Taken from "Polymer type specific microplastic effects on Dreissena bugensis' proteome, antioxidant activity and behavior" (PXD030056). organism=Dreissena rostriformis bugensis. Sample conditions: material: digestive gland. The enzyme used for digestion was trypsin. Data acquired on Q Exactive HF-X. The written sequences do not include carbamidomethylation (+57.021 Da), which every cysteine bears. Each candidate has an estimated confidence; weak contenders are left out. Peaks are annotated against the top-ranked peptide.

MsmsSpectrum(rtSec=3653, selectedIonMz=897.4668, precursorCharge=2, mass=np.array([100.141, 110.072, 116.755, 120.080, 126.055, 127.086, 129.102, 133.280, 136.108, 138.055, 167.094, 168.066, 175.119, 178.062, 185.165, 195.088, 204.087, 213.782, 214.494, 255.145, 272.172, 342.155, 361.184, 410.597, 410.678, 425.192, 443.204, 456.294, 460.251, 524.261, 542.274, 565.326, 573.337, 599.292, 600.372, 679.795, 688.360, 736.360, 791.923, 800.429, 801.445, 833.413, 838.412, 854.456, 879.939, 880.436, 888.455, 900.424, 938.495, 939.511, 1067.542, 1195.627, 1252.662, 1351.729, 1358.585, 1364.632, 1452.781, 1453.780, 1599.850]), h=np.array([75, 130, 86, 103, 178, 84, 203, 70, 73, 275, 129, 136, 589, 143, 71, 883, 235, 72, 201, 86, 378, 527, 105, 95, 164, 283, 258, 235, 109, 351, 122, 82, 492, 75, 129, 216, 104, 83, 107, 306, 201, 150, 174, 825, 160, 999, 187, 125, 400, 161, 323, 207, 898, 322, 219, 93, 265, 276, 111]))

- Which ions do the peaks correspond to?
    175.119 y1 +R
  361.184 y3 +AD
  460.251 y4 +V
  573.337 y5 +L
  688.360 y6 +D
  801.445 y7 +I
  938.495 y8 +H
  1067.542 y9 +E
  1195.627 y10 +K
  1252.662 y11 +G
  1351.729 y12 +V
  1452.781 y13 +T
  1599.850 y14 +F
  800.429 y14++
  195.088 b2 +GH
  342.155 b3 +F
  443.204 b4 +T
  542.274 b5 +V
  599.292 b6 +G
  791.923 y14-NH3++
  425.192 b4-H2O
  524.261 b5-H2O
  838.412 b8-H2O
  167.094 a2
  888.455 p-H2O++
  110.072 H immonium
  120.080 F immonium
  1453.780 y13 M+1

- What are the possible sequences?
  {"GHFTVGKEHIDLVADR": 0.99}